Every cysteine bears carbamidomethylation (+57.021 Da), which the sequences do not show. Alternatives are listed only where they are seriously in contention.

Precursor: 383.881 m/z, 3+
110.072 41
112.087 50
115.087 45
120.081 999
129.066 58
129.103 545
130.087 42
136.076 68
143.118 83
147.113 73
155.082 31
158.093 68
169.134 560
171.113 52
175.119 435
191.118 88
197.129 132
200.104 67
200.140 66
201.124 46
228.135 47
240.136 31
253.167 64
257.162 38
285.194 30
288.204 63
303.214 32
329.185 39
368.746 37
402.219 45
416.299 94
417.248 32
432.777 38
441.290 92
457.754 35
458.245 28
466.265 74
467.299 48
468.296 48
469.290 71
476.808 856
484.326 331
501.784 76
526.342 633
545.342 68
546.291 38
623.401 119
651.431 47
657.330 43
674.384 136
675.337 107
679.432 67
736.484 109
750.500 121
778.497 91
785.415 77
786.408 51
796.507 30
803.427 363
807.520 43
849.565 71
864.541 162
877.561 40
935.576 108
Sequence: FAKEEELRK 99%
Molecular formula: C51H84N14O16; Share of listed intensity explained: 36%; Backbone bonds with an ion: 8 of 8; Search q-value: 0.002; Observed mass: 1148.621 Da
Ion assignments:
  120.081 Imm-F
  129.103 y1-H2O+
  803.427 y6+
  674.384 y5+
  416.299 y3+
  191.118 a2+
  785.415 y6-H2O+
  501.784 y8++
  466.265 y7++
  147.113 y1+
  545.342 y4+
  200.140 y3-NH3++
  786.408 y6-NH3+
  112.087 Imm-R-NH3
  402.219 y6++
  130.087 y1-NH3+
  329.185 y5-NH3++
  457.754 y7-NH3++
  303.214 y2+
  458.245 b4-H2O+

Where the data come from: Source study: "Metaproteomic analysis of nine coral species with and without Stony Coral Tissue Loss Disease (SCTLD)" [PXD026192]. Conditions of this sample: organism: Pseudodiploria clivosa; material: coral nubbin (tissue with skeleton). Proteins were cut into peptides with trypsin. Measurements were performed with Orbitrap Fusion Lumos as the instrument.